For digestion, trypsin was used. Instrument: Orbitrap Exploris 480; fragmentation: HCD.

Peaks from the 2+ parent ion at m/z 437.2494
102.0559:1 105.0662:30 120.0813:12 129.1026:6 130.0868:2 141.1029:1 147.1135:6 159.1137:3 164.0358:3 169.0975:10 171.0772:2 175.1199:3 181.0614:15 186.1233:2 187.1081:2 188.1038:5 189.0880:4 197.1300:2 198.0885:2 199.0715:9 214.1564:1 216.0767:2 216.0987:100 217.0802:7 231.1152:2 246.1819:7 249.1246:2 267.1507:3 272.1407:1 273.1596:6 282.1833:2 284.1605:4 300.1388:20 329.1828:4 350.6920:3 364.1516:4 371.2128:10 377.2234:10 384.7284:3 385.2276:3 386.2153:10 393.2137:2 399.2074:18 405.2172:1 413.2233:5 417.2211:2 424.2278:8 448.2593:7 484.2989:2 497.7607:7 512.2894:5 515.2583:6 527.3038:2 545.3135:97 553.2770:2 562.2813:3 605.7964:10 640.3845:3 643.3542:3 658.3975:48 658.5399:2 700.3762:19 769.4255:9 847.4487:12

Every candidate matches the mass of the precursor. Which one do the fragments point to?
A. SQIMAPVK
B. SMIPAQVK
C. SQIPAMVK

SQIPAMVK, choice C. Matched b and y ions stand at 7 for A, 2 for B and 9 for C.

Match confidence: 99%
Peak labels:
147.1135  y1+
246.1819  y2+
377.2234  y3+
448.2593  y4+
545.3135  y5+
273.1596  y5++
658.3975  y6+
216.0987  b2+
329.1828  b3+
129.1026  y1-H2O+
130.0868  y1-NH3+
769.4255  y7-NH3+
198.0885  b2-H2O+
199.0715  b2-NH3+
188.1038  a2+
141.1029  int. PA-CO
169.0975  int. PA
231.1152  int. MV
282.1833  int. IPA
300.1388  int. PAM
399.2074  int. PAMV
413.2233  int. IPAM
Further peaks fit a co-eluting peptide: VSEFFGKEPNR/3 at m/z 437.22, with y1+ 175.1199, b2+ 187.1081, y3+ 386.2153, y4+ 515.2583, y5+ 643.3542, y6+ 700.3762, y7+ 847.4487